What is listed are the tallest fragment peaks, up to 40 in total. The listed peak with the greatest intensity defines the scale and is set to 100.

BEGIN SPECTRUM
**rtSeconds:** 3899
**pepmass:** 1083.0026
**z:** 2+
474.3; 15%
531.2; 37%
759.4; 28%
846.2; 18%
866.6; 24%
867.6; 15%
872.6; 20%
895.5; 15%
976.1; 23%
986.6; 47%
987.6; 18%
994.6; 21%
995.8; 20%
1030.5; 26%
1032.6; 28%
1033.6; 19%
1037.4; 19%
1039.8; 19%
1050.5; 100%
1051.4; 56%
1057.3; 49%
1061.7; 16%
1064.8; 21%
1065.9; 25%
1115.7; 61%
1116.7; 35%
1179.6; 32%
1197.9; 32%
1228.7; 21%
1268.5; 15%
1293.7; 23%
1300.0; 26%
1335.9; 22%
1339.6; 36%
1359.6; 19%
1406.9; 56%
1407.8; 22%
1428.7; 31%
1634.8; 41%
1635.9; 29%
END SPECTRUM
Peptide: EDVTYEEAIENIDIGGPGML [90%]
Molecular formula: C93H145N21O36S
Precursor mass error: +1.1 ppm
Neutral mass: 2163.991 Da
Cleavage: one end was not made by the enzyme
Residues whose order the peaks leave open: E1-E6, D13-I14, G16-L20
Matched peaks: {"y5": 474.3, "y6": 531.2, "y8": 759.4, "b7": 866.6, "b7 13C": 867.6, "y9": 872.6, "y10": 986.6, "y10 13C": 987.6, "b9-H2O": 1032.6, "b9-H2O 13C": 1033.6, "b9": 1050.5, "b9 13C": 1051.4, "y11": 1115.7, "y11 13C": 1116.7, "b10": 1179.6, "y12": 1228.7, "b11": 1293.7, "y13": 1300.0, "b12": 1406.9, "b12 13C": 1407.8, "y14": 1428.7, "b14": 1634.8, "b14 13C": 1635.9}

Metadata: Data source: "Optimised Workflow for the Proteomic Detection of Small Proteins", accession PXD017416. Organism(s): Bacillus subtilis subsp. subtilis str. 168. Digestion was done with trypsin. MS2 fragmentation method: CID. MS2 resolution: low (0.5 m/z tolerance).